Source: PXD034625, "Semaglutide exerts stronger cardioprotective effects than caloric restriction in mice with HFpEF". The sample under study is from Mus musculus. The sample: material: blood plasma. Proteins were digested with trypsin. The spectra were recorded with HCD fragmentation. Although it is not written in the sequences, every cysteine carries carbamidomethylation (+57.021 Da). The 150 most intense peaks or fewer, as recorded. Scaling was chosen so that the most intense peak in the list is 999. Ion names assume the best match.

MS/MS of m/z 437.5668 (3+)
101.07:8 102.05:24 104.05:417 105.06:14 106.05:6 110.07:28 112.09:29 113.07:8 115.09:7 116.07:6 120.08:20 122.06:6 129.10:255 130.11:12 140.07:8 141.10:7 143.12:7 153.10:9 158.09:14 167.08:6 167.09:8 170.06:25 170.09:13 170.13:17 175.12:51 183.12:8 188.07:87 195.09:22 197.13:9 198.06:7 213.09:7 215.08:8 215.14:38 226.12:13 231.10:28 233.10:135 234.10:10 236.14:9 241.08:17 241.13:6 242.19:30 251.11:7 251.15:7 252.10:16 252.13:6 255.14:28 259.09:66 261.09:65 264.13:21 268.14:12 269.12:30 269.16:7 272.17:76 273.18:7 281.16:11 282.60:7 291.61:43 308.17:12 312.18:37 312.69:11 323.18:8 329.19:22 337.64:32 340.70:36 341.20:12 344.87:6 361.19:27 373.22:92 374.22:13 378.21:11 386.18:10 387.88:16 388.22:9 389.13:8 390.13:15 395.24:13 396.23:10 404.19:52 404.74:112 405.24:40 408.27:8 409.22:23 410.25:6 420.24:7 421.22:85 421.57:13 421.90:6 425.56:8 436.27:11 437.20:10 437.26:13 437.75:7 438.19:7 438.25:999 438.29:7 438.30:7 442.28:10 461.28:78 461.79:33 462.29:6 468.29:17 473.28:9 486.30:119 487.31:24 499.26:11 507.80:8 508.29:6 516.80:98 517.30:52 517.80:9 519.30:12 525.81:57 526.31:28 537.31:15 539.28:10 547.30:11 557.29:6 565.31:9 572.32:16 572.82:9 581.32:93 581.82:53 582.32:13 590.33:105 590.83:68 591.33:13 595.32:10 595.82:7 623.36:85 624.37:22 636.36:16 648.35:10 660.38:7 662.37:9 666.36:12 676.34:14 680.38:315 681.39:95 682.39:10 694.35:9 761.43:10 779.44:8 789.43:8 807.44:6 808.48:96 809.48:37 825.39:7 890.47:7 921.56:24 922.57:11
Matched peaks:
- y(1), 175.12
- y(2), 272.17
- y(3), 373.22
- y(4), 486.30
- y(5), 623.36
- y(5)^2, 312.18
- y(6), 680.38
- y(6)^2, 340.70
- y(7), 808.48
- y(7)^2, 404.74
- y(8), 921.56
- y(8)^2, 461.28
- y(9)^2, 525.81
- y(10)^2, 590.33
- b(2), 261.09
- b(3), 390.13
- b(7), 825.39
- y(1)-17, 158.09
- y(2)-17, 255.14
- y(4)-18, 468.29
- y(6)-18, 662.37
- y(7)-17^2, 396.23
- y(9)-18^2, 516.80
- y(10)-18^2, 581.32
- b(7)-18^2, 404.19
- a(2), 233.10
- internal GH-28, 167.09
- internal GH, 195.09
- internal LT-18, 197.13
- internal LT, 215.14
- internal EE-28, 231.10
- internal EE-18, 241.08
- internal LK, 242.19
- internal HL, 251.15
- internal EE, 259.09
- internal GHL, 308.17
- internal GHLT, 409.22
- internal LKGH, 436.27
- immonium E, 102.05
- immonium M, 104.05
- immonium H, 110.07
- immonium R-17, 112.09
- immonium M 13C, 105.06
- a(2) 13C, 234.10
- y(2) 13C, 273.18
- y(5)^2 13C, 312.69
- y(6)^2 13C, 341.20
- y(3) 13C, 374.22
- y(7)^2 13C, 405.24
- y(8)^2 13C, 461.79
- y(8)^2 13C2, 462.29
- y(4) 13C, 487.31
- y(9)-18^2 13C, 517.30
- y(9)-18^2 13C2, 517.80
- y(9)^2 13C, 526.31
- y(10)-18^2 13C, 581.82
- y(10)-18^2 13C2, 582.32
- y(10)^2 13C, 590.83
- y(10)^2 13C2, 591.33
- y(5) 13C, 624.37
- y(6) 13C, 681.39
- y(6) 13C2, 682.39
- y(7) 13C, 809.48
- y(8) 13C, 922.57
Peptide call: MEELKGHLTPR
Est. probability: 0.99
Error: -2.0 ppm
Bond coverage: 10 of 10
Protein: Apolipoprotein A-IV (Apoa4, P06728)
Protein positions: 194-204
Organism: Mus musculus